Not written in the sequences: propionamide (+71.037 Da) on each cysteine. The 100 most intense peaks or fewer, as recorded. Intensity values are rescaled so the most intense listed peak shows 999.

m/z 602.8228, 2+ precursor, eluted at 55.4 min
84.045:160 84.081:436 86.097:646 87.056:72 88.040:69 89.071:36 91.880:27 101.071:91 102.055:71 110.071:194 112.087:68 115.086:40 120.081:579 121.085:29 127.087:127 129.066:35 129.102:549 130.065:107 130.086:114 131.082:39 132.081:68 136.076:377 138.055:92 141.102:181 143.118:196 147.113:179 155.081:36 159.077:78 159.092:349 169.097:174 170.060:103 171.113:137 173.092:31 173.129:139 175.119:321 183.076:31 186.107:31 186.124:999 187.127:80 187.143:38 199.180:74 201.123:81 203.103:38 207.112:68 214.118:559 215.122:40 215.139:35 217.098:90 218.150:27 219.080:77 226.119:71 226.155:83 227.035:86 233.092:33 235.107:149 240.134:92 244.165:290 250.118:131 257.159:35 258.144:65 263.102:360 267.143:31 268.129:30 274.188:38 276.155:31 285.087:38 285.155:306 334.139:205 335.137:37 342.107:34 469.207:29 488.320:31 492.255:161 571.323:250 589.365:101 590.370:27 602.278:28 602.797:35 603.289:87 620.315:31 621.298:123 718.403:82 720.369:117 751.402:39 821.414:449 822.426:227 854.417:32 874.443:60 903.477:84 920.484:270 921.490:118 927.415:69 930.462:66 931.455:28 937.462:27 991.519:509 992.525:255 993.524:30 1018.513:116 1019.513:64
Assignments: 175.119 y1, 492.255 y4, 621.298 y5, 720.369 y6, 821.414 y7, 920.484 y8, 991.519 y9, 214.118 b2, 285.155 b3, 267.143 b3-H2O, 268.129 b3-NH3, 87.056 a1, 186.124 a2, 257.159 a3, 84.045 Imm-E-H2O, 102.055 Imm-E, 112.087 Imm-R-NH3, 136.076 Imm-Y, 187.127 a2 M+1, 215.122 b2 M+1, 921.490 y8 M+1, 992.525 y9 M+1, 993.524 y9 M+2
Hits:
1. NVAVTVEYGPR: high, 99%
Monoisotopic mass: 1203.6248 Da | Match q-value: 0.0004 | Organism: Homo sapiens | Residues whose order the peaks leave open: N1-V2, Y8-P10
Probable co-eluting peptide: WDGQETTLVR, 2+, precursor 602.80. Ions: 274.188 y2, 488.320 y4, 589.365 y5, 718.403 y6, 1018.513 y9

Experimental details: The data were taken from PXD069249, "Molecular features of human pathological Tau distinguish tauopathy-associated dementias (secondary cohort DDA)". The sample material stems from Homo sapiens. Sample details: material: brain tissue, Brodmann area 39; extract: sarkosyl-insoluble fraction; clinical group: corticobasal degeneration. Enzyme: trypsin. Spectra were acquired by HCD fragmentation; the instrument was Q Exactive HF.